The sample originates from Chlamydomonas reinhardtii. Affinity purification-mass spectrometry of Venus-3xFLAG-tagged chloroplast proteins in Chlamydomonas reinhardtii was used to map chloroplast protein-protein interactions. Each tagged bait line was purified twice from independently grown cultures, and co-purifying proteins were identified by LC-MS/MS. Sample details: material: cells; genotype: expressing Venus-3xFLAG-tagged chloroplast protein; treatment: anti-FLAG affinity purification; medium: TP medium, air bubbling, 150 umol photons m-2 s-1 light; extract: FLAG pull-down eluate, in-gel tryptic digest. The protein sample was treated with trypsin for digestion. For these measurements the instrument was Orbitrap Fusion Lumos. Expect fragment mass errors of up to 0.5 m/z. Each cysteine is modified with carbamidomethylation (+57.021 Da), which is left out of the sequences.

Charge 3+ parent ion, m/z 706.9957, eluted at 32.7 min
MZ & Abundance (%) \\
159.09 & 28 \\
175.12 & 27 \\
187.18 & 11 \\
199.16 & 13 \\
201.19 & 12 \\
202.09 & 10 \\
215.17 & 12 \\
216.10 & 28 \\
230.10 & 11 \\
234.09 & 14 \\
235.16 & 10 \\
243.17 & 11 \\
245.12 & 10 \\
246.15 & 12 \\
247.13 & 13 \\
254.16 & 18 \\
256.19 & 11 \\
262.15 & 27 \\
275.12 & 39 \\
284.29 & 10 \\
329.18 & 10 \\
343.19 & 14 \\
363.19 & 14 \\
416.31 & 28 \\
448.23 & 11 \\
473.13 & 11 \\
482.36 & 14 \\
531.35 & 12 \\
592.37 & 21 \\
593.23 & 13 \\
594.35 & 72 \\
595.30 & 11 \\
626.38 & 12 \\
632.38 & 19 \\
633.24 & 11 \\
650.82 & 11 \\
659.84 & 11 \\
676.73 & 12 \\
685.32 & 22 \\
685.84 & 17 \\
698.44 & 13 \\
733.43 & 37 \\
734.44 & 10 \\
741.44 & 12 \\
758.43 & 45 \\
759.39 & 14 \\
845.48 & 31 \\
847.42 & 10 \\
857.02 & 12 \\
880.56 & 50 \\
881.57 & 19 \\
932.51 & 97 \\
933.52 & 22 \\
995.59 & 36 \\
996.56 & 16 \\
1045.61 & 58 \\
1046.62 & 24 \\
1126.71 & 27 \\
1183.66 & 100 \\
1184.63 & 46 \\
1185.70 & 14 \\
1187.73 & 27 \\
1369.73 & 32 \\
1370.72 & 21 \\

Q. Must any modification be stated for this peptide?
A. Nope.

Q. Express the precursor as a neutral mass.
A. By the relation M = (m/z − 1.00728) × 3, M is 2117.965 Da.

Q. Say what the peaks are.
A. imm(W) at 159.09, y1 at 175.12, a2 at 247.13, b2 at 275.12, y3 at 416.31, y4 at 531.35, y10++ at 592.37, y5 at 632.38, y6 at 733.43, y6 isotope at 734.44, y7 at 880.56, y7 isotope at 881.57, y8 at 995.59, y8 isotope at 996.56, y9 at 1126.71, y10 at 1183.66, y10 isotope at 1184.63, y11 at 1369.73, y11 isotope at 1370.72

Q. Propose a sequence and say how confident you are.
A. NCLTNFWGMDFTTDKLR (secure)

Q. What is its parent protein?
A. Small ribosomal subunit protein eS1 (CHLREDRAFT_168484, A8HS48), residues 95 to 111.

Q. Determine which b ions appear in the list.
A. b2.

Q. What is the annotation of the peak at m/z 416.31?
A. That's y3 at m/z 416.31, in other words the last 3 residues (KLR), charge 1+.

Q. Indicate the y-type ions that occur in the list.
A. y1, y3, y4, y5, y6, y7, y8, y9, y10 and y11.